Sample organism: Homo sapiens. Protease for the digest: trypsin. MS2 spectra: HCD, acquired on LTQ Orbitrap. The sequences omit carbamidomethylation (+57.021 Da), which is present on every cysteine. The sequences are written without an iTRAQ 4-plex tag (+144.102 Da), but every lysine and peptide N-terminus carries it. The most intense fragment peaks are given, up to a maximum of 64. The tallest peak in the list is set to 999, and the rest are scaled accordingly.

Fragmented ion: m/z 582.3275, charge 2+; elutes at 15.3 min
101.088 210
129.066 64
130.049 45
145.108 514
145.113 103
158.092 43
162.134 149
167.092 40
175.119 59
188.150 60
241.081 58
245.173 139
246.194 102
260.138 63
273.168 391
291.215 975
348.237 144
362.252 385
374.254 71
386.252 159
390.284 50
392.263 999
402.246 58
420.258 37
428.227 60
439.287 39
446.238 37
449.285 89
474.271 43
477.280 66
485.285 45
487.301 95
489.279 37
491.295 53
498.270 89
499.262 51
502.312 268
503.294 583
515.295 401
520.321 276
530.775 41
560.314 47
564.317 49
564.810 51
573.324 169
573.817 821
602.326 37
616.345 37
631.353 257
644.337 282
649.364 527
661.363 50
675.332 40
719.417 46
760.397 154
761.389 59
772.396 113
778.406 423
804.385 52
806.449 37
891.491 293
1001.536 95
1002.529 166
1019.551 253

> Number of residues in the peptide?
It contains 7 residues.

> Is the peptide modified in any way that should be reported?
None to report.

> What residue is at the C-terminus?
Lysine, written K.

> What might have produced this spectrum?
QIEEQTK (0.99)

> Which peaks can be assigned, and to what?
tag ion: 145.108
a1+: 245.173
b1+: 273.168
y1+: 291.215
y2-H2O+: 374.254
b2+: 386.252
y2+: 392.263
a3+: 487.301
b3-NH3+: 498.270
y3-H2O+: 502.312
y3-NH3+: 503.294
b3+: 515.295
y3+: 520.321
p-H2O++: 573.324
p-NH3++: 573.817
a4+: 616.345
y4-H2O+: 631.353
b4+: 644.337
y4+: 649.364
y5-H2O+: 760.397
b5+: 772.396
y5+: 778.406
y6+: 891.491

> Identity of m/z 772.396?
The peak at m/z 772.396 is assigned to b5+, which represents the first 5 residues (QIEEQ), charge 1+.